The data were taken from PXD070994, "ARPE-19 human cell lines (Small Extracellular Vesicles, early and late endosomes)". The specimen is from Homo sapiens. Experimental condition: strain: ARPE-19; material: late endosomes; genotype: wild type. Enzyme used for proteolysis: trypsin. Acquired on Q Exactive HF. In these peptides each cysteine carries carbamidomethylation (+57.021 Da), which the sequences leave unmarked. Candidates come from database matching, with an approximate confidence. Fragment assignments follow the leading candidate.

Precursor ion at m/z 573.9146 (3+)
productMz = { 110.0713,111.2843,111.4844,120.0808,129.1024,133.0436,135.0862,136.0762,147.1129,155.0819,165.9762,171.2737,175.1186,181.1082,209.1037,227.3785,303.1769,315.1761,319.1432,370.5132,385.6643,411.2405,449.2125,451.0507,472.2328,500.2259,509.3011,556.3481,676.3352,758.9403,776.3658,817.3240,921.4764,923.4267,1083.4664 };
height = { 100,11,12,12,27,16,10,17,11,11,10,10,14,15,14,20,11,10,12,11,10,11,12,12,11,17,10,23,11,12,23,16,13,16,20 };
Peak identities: 175.1186 (y1), 303.1769 (y3), 776.3658 (y7), 923.4267 (y8), 1083.4664 (y9), 209.1037 (b2), 500.2259 (b5), 319.1432 (b6^2), 181.1082 (a2), 472.2328 (a5), 110.0713 (immonium H), 120.0808 (immonium F), 133.0436 (immonium C(cam)), 136.0762 (immonium Y)
ID: HAGAYHCFSEEQGAR, probability 0.99
Formula: C72H102N24O24S
Precursor mass error: +0.0 ppm
Matched intensity: 52%
Backbone bonds with an ion: 7 of 14
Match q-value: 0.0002
Protein: Semaphorin-4C (SEMA4C, Q9C0C4)
Residues: 621-635
Species: Homo sapiens
Order not fixed by the main ion series: H1-A2, G3-Y5, S9-Q12, G13-A14